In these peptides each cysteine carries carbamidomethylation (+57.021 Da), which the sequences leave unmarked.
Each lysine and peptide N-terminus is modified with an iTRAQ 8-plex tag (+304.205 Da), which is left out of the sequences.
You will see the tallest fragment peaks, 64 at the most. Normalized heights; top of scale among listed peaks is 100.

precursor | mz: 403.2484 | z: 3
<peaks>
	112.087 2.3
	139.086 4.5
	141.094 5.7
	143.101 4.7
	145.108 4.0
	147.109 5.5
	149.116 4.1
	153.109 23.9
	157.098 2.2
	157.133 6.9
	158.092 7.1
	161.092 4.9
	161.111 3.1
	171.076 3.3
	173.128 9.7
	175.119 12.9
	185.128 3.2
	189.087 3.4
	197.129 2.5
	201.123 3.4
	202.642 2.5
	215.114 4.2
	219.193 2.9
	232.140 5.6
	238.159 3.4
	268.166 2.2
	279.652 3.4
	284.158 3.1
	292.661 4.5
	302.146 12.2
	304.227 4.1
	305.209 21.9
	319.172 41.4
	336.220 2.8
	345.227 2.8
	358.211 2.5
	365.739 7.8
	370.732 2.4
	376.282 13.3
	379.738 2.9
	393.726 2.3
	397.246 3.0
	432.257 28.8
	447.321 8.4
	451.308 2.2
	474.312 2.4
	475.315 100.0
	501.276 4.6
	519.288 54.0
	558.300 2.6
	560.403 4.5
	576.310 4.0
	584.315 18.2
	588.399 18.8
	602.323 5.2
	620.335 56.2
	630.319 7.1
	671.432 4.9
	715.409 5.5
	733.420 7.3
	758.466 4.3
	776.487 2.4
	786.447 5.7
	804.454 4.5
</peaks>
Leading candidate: VALTSISGR
How sure: 99%
Mods: only the fixed ones
Share of listed intensity explained: 74%
Bond coverage: 8 of 8
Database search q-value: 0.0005
Protein match: RNA pseudouridine synthase (PTTT1_LOCUS44102, A0A8J9TW21)
Species: Phaeodactylum tricornutum
Measured neutral mass: 1206.723 Da
Residues the ladder does not order: none
Fragment ions: 112.09: imm R-NH3, 157.13: internal AL-CO, 158.09: y1-NH3, 161.09: internal TS-CO, 171.08: internal TS-H2O, 173.13: internal SI-CO, 175.12: y1, 185.13: internal AL, 189.09: internal TS, 201.12: internal SI, 215.11: y2-NH3, 232.14: y2, 302.15: y3-NH3, 319.17: y3, 358.21: y7-H2O(2+), 376.28: a1, 393.73: y8-H2O(2+), 397.25: precursor-H2O(3+), 432.26: y4, 447.32: a2, 475.32: b2, 501.28: y5-H2O, 519.29: y5, 560.40: a3, 588.40: b3, 602.32: y6-H2O, 620.34: y6, 671.43: b4-H2O, 715.41: y7-H2O, 733.42: y7, 758.47: b5-H2O, 776.49: b5, 786.45: y8-H2O, 804.45: y8

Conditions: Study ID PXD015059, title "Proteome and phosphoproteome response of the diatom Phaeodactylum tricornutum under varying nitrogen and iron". The sample originates from Phaeodactylum tricornutum. Experimental condition: material: cells. Protease used: trypsin. Instrument = LTQ Orbitrap Velos.